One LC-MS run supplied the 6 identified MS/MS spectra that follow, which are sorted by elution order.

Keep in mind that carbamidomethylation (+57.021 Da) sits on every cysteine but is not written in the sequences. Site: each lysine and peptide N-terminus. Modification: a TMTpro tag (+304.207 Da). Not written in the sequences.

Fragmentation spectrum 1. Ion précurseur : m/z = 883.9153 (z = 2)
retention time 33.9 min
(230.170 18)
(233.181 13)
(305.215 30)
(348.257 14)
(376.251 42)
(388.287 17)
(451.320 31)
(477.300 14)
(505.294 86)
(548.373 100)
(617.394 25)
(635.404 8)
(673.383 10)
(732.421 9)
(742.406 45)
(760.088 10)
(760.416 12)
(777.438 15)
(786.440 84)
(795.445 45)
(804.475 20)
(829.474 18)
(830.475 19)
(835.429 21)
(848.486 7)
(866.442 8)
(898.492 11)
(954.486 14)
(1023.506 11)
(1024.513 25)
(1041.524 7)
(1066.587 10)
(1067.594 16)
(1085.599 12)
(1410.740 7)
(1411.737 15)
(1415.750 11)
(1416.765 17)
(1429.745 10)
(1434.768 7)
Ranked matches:
1. AEPAS(ph)PDS(ph)PK - 99%
Modified residues: phosphorylation on S5 and phosphorylation on S8
Molecular formula: C58[13C]14H119N13[15N]4O29P2
Precursor neutral mass: 1765.816 Da
Annotated peaks:
- 548.373: y2
- 505.294: b2
- 742.406: b5-H3PO4
- 376.251: b1
- 451.320: y1
- 305.215: cleaved tag
- 617.394: y3-H3PO4
- 830.475: y5-H3PO4 13C
- 829.474: y5-H3PO4
- 954.486: b7-H3PO4
- 477.300: a2
- 348.257: a1
- 673.383: b4
- 732.421: y4-H3PO4

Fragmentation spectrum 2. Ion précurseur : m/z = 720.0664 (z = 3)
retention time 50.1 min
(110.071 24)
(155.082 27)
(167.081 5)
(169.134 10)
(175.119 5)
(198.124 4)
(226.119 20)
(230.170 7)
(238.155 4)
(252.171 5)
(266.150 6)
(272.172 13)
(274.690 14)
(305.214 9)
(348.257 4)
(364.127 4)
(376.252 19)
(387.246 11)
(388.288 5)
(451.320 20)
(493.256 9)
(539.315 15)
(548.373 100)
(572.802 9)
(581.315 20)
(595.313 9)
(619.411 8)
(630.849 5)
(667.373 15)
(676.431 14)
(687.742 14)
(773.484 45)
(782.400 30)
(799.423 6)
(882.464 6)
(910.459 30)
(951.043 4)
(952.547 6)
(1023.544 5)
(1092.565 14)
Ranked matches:
1. AVGNGAAEISLKS(ph)PR - 85%
2. AVGNGAAEIS(ph)LKSPR - 5%
The peaks do not settle the modification site.
Modified residues: phosphorylation on S13
Molecular formula: C78[13C]14H159N22[15N]4O30P
Precursor neutral mass: 2157.177 Da
Annotated peaks under the best match:
- 773.484: y4-H3PO4
- 376.252: b1
- 272.172: y2
- 387.246: y4-H3PO4(2+)
- 305.214: cleaved tag
- 175.119: y1
- 348.257: a1

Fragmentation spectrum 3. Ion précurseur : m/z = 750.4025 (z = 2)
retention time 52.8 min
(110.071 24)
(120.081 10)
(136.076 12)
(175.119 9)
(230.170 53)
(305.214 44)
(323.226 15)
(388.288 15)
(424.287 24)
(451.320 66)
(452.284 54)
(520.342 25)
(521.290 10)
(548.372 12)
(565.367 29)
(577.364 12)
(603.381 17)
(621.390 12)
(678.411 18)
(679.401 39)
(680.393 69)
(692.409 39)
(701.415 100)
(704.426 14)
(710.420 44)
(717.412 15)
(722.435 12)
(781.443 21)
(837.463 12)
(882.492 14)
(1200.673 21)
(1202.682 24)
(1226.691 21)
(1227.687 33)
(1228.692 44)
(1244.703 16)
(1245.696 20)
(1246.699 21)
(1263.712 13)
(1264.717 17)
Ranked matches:
1. FIDTTS(ph)K - 99%
Modified residues: phosphorylation on S6
Molecular formula: C52[13C]14H109N10[15N]4O22P
Precursor neutral mass: 1498.790 Da
Annotated peaks:
- 701.415: parent-H3PO4(2+)
- 680.393: b3
- 451.320: y1
- 452.284: b1
- 305.214: cleaved tag
- 565.367: b2
- 520.342: y2-H3PO4
- 424.287: a1
- 781.443: b4
- 882.492: b5
- 837.463: y5-H3PO4
- 722.435: y4-H3PO4
- 621.390: y3-H3PO4
- 120.081: imm F

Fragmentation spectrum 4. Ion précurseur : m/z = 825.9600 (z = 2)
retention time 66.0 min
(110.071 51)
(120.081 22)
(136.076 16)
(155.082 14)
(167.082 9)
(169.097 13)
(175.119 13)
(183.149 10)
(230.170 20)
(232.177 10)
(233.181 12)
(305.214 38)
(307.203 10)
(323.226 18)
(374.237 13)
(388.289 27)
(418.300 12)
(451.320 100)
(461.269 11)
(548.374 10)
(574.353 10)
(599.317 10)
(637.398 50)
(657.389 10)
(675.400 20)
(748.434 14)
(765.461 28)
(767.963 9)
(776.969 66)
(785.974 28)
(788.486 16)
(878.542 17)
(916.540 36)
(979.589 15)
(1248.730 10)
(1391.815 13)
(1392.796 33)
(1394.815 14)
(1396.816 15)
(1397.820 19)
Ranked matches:
1. S(ph)SLTLQWK - 90%
2. SS(ph)LTLQWK - 10%
The peaks do not settle the modification site.
Modified residues: phosphorylation on S1
Molecular formula: C60[13C]14H122N13[15N]4O22P
Precursor neutral mass: 1649.905 Da
Annotated peaks under the best match:
- 451.320: y1
- 776.969: parent-H3PO4(2+)
- 637.398: y2
- 305.214: cleaved tag
- 916.540: b6-H3PO4
- 765.461: y3
- 675.400: b4-H3PO4
- 878.542: y4
- 788.486: b5-H3PO4
- 979.589: y5
- 748.434: y3-NH3
- 461.269: b2-H3PO4
- 574.353: b3-H3PO4

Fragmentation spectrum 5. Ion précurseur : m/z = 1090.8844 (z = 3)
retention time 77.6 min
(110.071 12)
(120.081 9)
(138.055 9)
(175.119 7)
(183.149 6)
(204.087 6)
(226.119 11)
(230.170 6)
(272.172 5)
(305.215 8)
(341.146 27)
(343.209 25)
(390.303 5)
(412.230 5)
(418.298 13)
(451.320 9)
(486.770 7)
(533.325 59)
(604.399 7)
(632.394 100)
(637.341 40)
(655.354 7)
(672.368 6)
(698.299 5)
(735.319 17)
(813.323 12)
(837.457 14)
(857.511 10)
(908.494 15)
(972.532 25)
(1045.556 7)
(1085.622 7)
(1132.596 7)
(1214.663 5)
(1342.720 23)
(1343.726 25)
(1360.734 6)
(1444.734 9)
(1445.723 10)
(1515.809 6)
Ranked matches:
1. IDVPQDLEDDLTATPLSHATVPQS(ph)PAR - 99%
Modified residues: phosphorylation on S24
Molecular formula: C132[13C]7H226N35[15N]2O51P
Precursor neutral mass: 3269.631 Da
Annotated peaks:
- 632.394: b3
- 533.325: b2
- 637.341: y6-H3PO4
- 341.146: int(PQD)
- 343.209: y3
- 1343.726: y13-H3PO4 13C
- 972.532: b6
- 1342.720: y13-H3PO4
- 735.319: y6
- 908.494: y9-H3PO4
- 837.457: y8-H3PO4
- 418.298: b1
- 110.071: imm H
- 226.119: int(PQ)
- 857.511: b5
- 305.215: cleaved tag
- 1085.622: b7
- 175.119: y1
- 1132.596: y11-H3PO4
- 604.399: a3
- 1045.556: y10-H3PO4
- 698.299: int(PQDLED)
- 1214.663: b8
- 390.303: a1
- 412.230: y4-H3PO4

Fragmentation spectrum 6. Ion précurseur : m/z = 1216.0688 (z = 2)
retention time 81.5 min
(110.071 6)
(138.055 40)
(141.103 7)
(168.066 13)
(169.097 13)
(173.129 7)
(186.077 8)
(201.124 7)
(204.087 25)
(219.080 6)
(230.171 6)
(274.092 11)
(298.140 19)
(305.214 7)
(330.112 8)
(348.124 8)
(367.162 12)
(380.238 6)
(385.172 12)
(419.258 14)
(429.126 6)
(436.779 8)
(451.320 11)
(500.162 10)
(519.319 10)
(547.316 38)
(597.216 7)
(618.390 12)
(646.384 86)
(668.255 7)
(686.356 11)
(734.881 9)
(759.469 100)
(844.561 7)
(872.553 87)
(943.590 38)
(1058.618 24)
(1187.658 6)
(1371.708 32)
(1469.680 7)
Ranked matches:
1. NGAVLIADES(ph)DPAESMESLV - 90%
Modified residues: phosphorylation on S10
Molecular formula: C93[13C]7H165N22[15N]2O41PS
Precursor neutral mass: 2430.123 Da
Annotated peaks:
- 759.469: b5
- 872.553: b6
- 646.384: b4
- 943.590: b7
- 547.316: b3
- 1371.708: b11-H3PO4
- 1058.618: b8
- 298.140: int(PAE)
- 419.258: b1
- 169.097: int(PA)
- 618.390: a4
- 385.172: int(PAES)
- 519.319: a3
- 330.112: int(ESM-H2O)
- 348.124: int(ESM)
- 1469.680: b11
- 141.103: int(PA-CO)
- 844.561: a6
- 201.124: int(SL)
- 305.214: cleaved tag
- 173.129: int(SL-CO)
- 1187.658: b9
- 219.080: int(SM)

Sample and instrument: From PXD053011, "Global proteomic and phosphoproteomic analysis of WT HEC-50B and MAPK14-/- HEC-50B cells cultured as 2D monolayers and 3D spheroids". Material from Homo sapiens was analysed. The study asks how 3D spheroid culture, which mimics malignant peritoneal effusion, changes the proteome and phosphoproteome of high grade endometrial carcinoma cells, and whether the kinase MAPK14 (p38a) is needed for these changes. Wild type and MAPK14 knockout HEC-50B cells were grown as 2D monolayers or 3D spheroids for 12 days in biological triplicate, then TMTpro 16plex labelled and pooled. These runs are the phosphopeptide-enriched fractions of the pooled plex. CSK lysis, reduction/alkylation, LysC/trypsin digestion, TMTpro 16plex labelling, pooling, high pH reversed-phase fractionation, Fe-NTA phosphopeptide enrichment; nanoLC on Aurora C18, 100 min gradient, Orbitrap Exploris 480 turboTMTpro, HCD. Recorded for this sample: strain: HEC-50B; material: cells; time: 12 days culture; extract: phosphopeptides (Fe-NTA enrichment); mixed conditions: wild type and MAPK14 knockout, 2D monolayer and 3D spheroid; fraction: 4. The proteins underwent trypsin digestion. Tandem mass spectra were obtained on Orbitrap Exploris 480 by means of HCD fragmentation.